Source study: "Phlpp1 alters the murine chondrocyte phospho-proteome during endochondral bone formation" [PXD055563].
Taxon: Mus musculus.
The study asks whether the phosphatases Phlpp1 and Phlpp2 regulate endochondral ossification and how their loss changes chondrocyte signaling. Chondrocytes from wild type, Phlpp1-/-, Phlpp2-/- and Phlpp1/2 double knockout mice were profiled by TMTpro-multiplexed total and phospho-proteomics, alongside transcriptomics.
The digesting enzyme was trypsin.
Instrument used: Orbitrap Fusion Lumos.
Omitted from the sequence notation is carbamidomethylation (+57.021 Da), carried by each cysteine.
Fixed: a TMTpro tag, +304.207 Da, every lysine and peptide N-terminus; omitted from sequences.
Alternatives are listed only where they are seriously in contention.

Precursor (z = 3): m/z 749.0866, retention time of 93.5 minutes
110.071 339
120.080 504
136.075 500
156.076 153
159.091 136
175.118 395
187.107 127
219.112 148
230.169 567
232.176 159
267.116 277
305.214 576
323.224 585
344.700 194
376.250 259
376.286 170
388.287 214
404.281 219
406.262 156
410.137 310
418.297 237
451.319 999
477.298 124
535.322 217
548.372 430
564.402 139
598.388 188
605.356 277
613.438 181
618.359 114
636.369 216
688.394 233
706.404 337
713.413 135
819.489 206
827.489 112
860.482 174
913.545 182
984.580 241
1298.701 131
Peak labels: 305.214 = whole tag; 175.118 = y1; 706.404 = b4; 605.356 = b3; 376.250 = b1; 984.580 = y9; 688.394 = b4-H2O; 819.489 = b5; 913.545 = y8; 613.438 = y5; 1298.701 = y12; 477.298 = b2
Proposed peptides:
1) ATQTLQANEAANDVLILR | very high, 99%
Molecular formula: C90[13C]7H166N26[15N]2O32
Precursor error: -0.8 ppm
Bond coverage: 10 of 17
Protein: Mitotic deacetylase associated SANT domain protein (Mideas, E9Q2I4)
Location: 962-979
Neutral mass: 2244.238 Da
Order not shown by the fragments: A7-E9, A11-D13, V14-L17